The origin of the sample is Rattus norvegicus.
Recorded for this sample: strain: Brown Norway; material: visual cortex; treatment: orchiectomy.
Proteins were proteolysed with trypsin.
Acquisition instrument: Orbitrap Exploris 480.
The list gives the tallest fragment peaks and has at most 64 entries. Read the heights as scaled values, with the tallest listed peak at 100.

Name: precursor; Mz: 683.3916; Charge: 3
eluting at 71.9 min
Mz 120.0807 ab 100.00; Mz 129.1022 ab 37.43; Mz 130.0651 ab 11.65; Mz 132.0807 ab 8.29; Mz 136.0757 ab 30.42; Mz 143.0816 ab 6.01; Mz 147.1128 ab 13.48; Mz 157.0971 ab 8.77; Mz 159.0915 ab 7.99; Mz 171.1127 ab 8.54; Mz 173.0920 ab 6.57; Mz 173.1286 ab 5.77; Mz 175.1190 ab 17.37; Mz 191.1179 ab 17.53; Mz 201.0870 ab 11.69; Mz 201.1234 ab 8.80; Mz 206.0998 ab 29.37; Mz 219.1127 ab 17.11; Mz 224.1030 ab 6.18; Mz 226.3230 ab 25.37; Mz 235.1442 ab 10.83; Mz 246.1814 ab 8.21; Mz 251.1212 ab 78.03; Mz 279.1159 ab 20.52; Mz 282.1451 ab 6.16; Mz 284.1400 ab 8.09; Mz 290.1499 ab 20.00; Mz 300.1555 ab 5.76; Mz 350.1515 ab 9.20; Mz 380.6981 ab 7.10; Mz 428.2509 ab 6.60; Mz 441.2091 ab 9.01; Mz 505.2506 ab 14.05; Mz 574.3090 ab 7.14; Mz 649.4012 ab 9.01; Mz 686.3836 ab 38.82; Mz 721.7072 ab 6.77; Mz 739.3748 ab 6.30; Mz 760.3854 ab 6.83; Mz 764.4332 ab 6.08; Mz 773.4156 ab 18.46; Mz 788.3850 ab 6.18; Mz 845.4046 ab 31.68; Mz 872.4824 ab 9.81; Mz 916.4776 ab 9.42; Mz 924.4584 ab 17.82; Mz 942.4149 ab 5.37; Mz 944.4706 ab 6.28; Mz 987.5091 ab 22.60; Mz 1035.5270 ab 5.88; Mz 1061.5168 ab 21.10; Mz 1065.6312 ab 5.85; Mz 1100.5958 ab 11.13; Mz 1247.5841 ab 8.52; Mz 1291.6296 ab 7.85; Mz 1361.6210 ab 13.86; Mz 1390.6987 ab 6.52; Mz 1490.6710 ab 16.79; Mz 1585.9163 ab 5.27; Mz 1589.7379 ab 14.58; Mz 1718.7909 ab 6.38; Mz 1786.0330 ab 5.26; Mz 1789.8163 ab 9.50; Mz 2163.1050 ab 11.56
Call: VYSILGATLKDEGKLLEAK
Certainty: 0.60
Precursor neutral mass: 2047.153 Da
Peak annotations: 147.1128 (y1), 1585.9163 (y15), 1786.0330 (y17), 129.1022 (y1-H2O), 201.1234 (y2-NH3), 686.3836 (b7-H2O), 235.1442 (a2), 136.0757 (imm. Y)
Apparently also in the isolation window: GRQYPWGVAEVENGEHC[Carbamidomethyl]DFTILR/4 at m/z 684.08, with 175.1190 (y1), 505.2506 (b4), 649.4012 (y5), 764.4332 (y6), 788.3850 (b6), 845.4046 (b7), 924.4584 (y7), 944.4706 (b8), 1061.5168 (y8), 1247.5841 (y10), 1361.6210 (y11), 1490.6710 (y12), 1589.7379 (y13), 1718.7909 (y14), 1789.8163 (y15)